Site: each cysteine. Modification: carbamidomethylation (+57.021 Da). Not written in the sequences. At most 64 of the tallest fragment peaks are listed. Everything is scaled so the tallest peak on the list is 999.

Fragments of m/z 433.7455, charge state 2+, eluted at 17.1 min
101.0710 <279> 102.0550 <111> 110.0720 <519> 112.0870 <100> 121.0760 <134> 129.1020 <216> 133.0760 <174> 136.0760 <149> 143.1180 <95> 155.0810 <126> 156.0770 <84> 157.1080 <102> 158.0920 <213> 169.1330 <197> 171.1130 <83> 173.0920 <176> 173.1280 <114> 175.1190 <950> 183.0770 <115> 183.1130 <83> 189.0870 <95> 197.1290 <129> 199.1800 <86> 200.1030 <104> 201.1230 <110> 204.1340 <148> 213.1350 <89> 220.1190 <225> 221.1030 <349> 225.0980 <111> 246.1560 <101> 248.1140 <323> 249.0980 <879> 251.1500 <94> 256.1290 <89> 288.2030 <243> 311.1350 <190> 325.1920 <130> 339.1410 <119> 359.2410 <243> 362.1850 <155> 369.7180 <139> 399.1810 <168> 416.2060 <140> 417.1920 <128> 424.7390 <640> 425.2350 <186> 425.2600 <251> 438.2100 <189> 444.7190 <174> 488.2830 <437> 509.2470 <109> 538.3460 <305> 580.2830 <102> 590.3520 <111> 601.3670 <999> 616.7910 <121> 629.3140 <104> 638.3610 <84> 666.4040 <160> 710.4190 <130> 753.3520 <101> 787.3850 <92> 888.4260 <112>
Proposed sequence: QHLELAR
Reliability: 99%
Calculated monoisotopic mass: 865.4770 Da | Mass error: -0.6 ppm | Intensity explained: 50% | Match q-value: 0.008 | Protein's organism: Mycobacterium tuberculosis | Neutral mass: 865.476 Da
Fragment matches:
101.0710 <279>[a_1+] 102.0550 <111>[imm E] 110.0720 <519>[imm H] 112.0870 <100>[imm R-NH3] 121.0760 <134>[unassigned] 129.1020 <216>[unassigned] 133.0760 <174>[unassigned] 136.0760 <149>[unassigned] 143.1180 <95>[unassigned] 155.0810 <126>[unassigned] 156.0770 <84>[unassigned] 157.1080 <102>[y_1-H2O+] 158.0920 <213>[y_1-NH3+] 169.1330 <197>[unassigned] 171.1130 <83>[unassigned] 173.0920 <176>[unassigned] 173.1280 <114>[unassigned] 175.1190 <950>[y_1+] 183.0770 <115>[unassigned] 183.1130 <83>[unassigned] 189.0870 <95>[unassigned] 197.1290 <129>[unassigned] 199.1800 <86>[unassigned] 200.1030 <104>[unassigned] 201.1230 <110>[unassigned] 204.1340 <148>[unassigned] 213.1350 <89>[unassigned] 220.1190 <225>[unassigned] 221.1030 <349>[unassigned] 225.0980 <111>[unassigned] 246.1560 <101>[y_2+] 248.1140 <323>[b_2-H2O+] 249.0980 <879>[b_2-NH3+] 251.1500 <94>[internal-HL] 256.1290 <89>[unassigned] 288.2030 <243>[unassigned] 311.1350 <190>[unassigned] 325.1920 <130>[unassigned] 339.1410 <119>[unassigned] 359.2410 <243>[y_3+] 362.1850 <155>[b_3-NH3+] 369.7180 <139>[y_6++] 399.1810 <168>[unassigned] 416.2060 <140>[unassigned] 417.1920 <128>[unassigned] 424.7390 <640>[precursor-H2O++] 425.2350 <186>[precursor-NH3++] 425.2600 <251>[unassigned] 438.2100 <189>[unassigned] 444.7190 <174>[unassigned] 488.2830 <437>[y_4+] 509.2470 <109>[unassigned] 538.3460 <305>[unassigned] 580.2830 <102>[unassigned] 590.3520 <111>[unassigned] 601.3670 <999>[y_5+] 616.7910 <121>[unassigned] 629.3140 <104>[unassigned] 638.3610 <84>[unassigned] 666.4040 <160>[unassigned] 710.4190 <130>[unassigned] 753.3520 <101>[unassigned] 787.3850 <92>[unassigned] 888.4260 <112>[unassigned]

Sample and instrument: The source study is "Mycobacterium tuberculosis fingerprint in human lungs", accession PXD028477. The study covers Homo sapiens and Mycobacterium tuberculosis H37Rv. Experimental condition: material: exhaled breath condensate; extract: total protein, trypsin digest. Protease used: trypsin. Instrument: Q Exactive HF-X.